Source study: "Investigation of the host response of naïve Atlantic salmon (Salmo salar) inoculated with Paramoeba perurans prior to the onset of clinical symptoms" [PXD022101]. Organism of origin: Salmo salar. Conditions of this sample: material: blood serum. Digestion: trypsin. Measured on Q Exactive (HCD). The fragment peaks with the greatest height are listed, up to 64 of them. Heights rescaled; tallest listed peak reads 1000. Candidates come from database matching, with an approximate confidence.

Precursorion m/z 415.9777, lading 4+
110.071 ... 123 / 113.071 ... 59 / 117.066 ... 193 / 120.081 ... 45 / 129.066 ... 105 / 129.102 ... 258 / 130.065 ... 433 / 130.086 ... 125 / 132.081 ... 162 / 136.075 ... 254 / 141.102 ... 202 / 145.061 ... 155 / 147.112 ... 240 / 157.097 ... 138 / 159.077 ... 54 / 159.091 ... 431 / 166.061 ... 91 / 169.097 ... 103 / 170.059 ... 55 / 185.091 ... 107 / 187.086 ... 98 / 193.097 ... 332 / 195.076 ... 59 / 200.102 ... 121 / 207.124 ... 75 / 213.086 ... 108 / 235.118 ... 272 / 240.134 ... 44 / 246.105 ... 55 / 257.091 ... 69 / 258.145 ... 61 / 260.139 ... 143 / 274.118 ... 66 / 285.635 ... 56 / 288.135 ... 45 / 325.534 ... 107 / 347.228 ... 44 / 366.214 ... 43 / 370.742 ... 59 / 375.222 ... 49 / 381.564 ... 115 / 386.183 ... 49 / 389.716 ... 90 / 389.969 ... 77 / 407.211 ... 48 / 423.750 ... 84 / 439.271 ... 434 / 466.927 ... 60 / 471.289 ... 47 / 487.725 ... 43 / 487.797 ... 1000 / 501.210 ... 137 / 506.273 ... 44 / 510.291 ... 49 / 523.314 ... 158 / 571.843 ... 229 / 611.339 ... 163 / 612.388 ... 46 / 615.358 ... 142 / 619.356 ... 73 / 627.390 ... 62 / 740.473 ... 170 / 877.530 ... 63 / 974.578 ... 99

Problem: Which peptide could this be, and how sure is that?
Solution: SGTWSPAPHIRPVQK, very high, 99%

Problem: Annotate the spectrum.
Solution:
m/z 110.071: imm H
m/z 117.066: a2
m/z 129.102: y1-H2O
m/z 130.086: y1-NH3
m/z 141.102: internal-PA-CO
m/z 145.061: b2
m/z 147.112: y1
m/z 157.097: internal-SP-CO
m/z 159.077: internal-GT
m/z 159.091: imm W
m/z 169.097: internal-PA
m/z 185.091: internal-SP
m/z 207.124: internal-PH-CO
m/z 235.118: internal-PH
m/z 246.105: b3
m/z 258.145: y2-NH3
m/z 260.139: internal-TW-CO
m/z 274.118: internal-WS
m/z 288.135: internal-TW
m/z 325.534: y8+++
m/z 370.742: y6++
m/z 381.564: y10+++
m/z 439.271: y7++
m/z 471.289: y4
m/z 487.797: y8++
m/z 501.210: b5-H2O
m/z 523.314: y9++
m/z 571.843: y10++
m/z 615.358: y11++
m/z 627.390: y5
m/z 740.473: y6
m/z 877.530: y7
m/z 974.578: y8

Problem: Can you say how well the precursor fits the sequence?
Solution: m/z (calc) = 415.9784; error = -1.7 ppm.